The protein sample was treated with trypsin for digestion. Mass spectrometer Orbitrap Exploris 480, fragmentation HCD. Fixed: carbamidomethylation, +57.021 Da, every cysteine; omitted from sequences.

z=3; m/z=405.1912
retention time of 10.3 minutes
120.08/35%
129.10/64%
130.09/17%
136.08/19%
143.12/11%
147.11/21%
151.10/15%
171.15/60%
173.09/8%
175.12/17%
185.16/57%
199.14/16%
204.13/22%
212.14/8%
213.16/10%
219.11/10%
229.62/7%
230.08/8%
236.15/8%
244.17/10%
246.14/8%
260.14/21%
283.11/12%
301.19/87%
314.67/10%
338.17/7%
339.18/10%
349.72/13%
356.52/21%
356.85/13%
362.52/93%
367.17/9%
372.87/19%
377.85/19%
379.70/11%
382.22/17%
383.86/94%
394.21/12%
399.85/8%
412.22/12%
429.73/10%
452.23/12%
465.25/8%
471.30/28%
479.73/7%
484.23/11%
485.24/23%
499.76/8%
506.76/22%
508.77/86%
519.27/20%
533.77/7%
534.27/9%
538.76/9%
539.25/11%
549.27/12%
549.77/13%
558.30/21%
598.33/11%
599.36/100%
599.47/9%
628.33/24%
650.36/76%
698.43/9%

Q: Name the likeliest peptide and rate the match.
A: M[+15.9949]YM[+15.9949]KPTEPGK - 99%

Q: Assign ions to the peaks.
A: y1-H2O 129.10, y1-NH3 130.09, imm. Y 136.08, y1 147.11, y3^2 151.10, y2 204.13, a2 283.11, y3 301.19, y6^2 314.67, precursor-CH4SO^3 383.86, y4-H2O 412.22, y8^2 452.23, y9^2 533.77, y9^2+i 534.27, y6 628.33

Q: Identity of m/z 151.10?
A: m/z 151.10 is due to y3^2, that is, the last 3 residues (PGK), charge 2+.

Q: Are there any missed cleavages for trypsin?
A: No missed cleavages.